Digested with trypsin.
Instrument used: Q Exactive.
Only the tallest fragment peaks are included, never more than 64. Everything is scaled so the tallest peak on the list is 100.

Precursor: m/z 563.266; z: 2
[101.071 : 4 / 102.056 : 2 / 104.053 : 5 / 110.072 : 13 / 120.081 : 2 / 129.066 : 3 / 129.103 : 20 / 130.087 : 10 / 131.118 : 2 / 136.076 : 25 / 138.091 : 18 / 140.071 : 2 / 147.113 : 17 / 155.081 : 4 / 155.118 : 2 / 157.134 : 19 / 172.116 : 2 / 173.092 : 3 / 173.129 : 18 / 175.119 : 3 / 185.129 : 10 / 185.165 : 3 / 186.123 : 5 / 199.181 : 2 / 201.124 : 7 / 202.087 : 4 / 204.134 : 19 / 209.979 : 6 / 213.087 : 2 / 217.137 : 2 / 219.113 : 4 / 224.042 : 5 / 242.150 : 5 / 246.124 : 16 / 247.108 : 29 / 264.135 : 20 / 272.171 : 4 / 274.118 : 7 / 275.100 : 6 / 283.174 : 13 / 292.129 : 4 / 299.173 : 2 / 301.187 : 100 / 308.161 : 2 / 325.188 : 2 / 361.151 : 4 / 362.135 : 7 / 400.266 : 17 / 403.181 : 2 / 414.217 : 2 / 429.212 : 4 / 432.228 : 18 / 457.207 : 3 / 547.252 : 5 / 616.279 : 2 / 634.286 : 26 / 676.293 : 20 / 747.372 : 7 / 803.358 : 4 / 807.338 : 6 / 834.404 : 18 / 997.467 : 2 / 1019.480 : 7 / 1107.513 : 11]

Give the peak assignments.
y1 +K = 147.113, y2 +G = 204.134, y3 +P = 301.187, y4 +M = 432.228, y5 +D = 547.252, y6 +S = 634.286, y7 +L = 747.372, y8 +S = 834.404, y9 +Y = 997.467, b2 +QY = 292.129, y1-H2O = 129.103, y1-NH3 = 130.087, y2-H2O = 186.123, y3-H2O = 283.174, y4-H2O = 414.217, y6-H2O = 616.279, b2-H2O = 274.118, b2-NH3 = 275.100, b3-H2O = 361.151, b3-NH3 = 362.135, b6-H2O = 676.293, b7-H2O = 807.338, a1 = 101.071, a2 = 264.135, PG internal = 155.081, SL-CO internal = 173.129, SL internal = 201.124, SLSD internal = 403.181, imm. M = 104.053, imm. Y = 136.076

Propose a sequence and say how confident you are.
* QYSLSDMPGK	99%

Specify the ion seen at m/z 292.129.
The signal at m/z 292.129 is annotated b2: the first 2 residues (QY), charge 1+.

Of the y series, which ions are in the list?
y1, y2, y3, y4, y5, y6, y7, y8 and y9.

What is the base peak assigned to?
m/z 301.187 is labelled y3, which refers to the last 3 residues (PGK), charge 1+.

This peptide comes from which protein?
Flavohemoprotein (hmp, P49852), residues 207 to 216.